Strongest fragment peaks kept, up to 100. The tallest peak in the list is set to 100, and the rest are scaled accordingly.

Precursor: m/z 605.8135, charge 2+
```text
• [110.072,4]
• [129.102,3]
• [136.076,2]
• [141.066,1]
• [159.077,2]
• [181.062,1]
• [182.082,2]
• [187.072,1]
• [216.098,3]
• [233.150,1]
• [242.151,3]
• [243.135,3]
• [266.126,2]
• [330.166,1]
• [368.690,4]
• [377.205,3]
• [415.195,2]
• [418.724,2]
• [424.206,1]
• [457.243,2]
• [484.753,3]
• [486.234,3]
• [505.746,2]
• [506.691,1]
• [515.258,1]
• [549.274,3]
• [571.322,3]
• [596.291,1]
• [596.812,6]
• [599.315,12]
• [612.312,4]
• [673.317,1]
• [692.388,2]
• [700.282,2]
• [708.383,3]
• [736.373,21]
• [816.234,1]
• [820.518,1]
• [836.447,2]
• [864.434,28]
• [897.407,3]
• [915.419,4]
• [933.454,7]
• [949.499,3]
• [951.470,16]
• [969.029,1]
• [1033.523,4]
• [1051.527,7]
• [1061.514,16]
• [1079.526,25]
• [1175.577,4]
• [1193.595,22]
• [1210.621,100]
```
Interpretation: REEAIHQSQL (high, 99%)
Monoisotopic mass: 1209.6102 Da
Error: +1.9 ppm
Share of listed intensity explained: 78%
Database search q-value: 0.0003
Protein match: Outer dense fiber protein 2 (ODF2, Q5BJF6)
Location: 690-699
Measured neutral mass: 1209.612 Da
Fragment ions:
110.072 immonium H
216.098 int. QS
242.151 y2-H2O
243.135 y2-NH3
266.126 int. HQ
330.166 y3-NH3
368.690 b6^2
415.195 b3
424.206 b7-NH3^2
457.243 y4-H2O
486.234 b4
571.322 a5
596.812 prec-H2O^2
599.315 b5
612.312 y5
708.383 a6
736.373 b6
864.434 b7
933.454 b8-H2O
951.470 b8
1051.527 a9
1061.514 b9-H2O
1079.526 b9
1210.621 prec

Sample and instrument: The sample was sourced from Homo sapiens. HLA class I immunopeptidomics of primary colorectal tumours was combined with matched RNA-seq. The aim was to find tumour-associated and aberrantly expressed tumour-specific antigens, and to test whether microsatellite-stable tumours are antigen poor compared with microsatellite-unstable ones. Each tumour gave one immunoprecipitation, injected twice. Experimental condition: material: primary tumor tissue (colon); clinical group: colorectal adenocarcinoma; extract: HLA class I peptides (W6/32 immunoprecipitation). The peptides went into the measurement without being digested by a protease. The instrument used was Orbitrap Ascend.